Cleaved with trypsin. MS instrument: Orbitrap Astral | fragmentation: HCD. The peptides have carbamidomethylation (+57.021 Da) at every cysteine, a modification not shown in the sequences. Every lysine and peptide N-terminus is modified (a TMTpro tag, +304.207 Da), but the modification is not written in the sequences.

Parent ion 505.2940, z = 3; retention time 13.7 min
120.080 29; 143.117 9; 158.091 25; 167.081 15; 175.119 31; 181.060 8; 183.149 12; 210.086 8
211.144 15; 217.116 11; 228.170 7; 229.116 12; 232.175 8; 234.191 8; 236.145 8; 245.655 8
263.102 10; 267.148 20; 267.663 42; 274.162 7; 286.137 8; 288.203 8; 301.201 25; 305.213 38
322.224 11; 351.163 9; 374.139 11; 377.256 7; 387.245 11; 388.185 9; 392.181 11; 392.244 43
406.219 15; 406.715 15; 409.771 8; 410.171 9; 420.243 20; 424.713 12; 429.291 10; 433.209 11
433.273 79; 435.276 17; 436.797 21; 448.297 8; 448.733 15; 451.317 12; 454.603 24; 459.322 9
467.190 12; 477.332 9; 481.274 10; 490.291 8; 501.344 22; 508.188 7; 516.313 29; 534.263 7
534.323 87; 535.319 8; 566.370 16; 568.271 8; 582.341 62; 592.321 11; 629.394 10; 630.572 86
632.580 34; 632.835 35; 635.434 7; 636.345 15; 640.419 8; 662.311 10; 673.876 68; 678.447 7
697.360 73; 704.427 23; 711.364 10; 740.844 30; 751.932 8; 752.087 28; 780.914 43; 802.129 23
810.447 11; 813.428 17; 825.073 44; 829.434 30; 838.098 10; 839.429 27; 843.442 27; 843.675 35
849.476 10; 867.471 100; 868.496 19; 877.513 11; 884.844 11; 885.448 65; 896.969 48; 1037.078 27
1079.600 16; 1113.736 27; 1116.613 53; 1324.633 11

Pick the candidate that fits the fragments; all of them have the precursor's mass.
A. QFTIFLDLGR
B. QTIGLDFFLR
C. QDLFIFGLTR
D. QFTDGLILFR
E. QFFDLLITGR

Chosen: B (QTIGLDFFLR). Matching the b and y ions to the spectrum gives 2 for A, 11 for B, 2 for C, 4 for D and 2 for E.

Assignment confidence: almost certain
Assigned peaks: {"immonium F": 120.080, "y1-NH3": 158.091, "y1": 175.119, "GLD internal": 286.137, "y2": 288.203, "tag ion": 305.213, "DFF internal": 410.171, "GLDF internal": 433.209, "b1": 433.273, "y3": 435.276, "b2-H2O": 516.313, "b2": 534.323, "y4": 582.341, "b3-H2O": 629.394, "y5": 697.360, "b4": 704.427, "y6": 810.447, "y7-H2O": 849.476, "y7": 867.471, "b7": 1079.600}